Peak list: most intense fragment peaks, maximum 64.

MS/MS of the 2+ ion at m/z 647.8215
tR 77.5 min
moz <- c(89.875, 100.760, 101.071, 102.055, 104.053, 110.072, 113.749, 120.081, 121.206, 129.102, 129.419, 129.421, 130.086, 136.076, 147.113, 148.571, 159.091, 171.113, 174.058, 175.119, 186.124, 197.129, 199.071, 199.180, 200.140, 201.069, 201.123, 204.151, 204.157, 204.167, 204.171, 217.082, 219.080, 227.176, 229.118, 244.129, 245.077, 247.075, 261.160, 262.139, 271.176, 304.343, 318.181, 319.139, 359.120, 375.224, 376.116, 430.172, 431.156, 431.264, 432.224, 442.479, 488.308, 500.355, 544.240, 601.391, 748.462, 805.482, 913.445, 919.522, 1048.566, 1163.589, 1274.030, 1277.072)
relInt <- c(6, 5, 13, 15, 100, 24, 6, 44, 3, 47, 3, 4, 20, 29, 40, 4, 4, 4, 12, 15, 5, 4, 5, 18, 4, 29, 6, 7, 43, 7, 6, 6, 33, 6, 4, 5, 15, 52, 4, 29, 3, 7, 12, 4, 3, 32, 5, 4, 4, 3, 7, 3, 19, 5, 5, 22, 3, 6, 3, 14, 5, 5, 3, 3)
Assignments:
- y1, 147.11
- y2, 262.14
- y3, 375.22
- y4, 488.31
- y5, 601.39
- y6, 748.46
- y7, 805.48
- y8, 919.52
- y9, 1048.57
- y10, 1163.59
- b2, 247.08
- b3, 376.12
- y1-H2O, 129.10
- y1-NH3, 130.09
- y2-H2O, 244.13
- a2, 219.08
- LI-CO internal, 199.18
- LD-CO internal, 201.12
- DE-CO internal, 217.08
- LI internal, 227.18
- LD internal, 229.12
- DE internal, 245.08
- FL internal, 261.16
- GFL internal, 318.18
- NGF internal, 319.14
- DEN internal, 359.12
- GFLI internal, 431.26
- NGFL internal, 432.22
- immonium E, 102.06
- immonium M, 104.05
- immonium F, 120.08
Potential peptides:
  MDENGFLILDK (99%)
Modifications: none | Theoretical neutral mass: 1293.6275 Da | Bonds covered: 10 of 10 | Residues whose order the peaks leave open: none

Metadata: Enzymatic digestion was performed using trypsin. Mass spectrometer used: Q Exactive.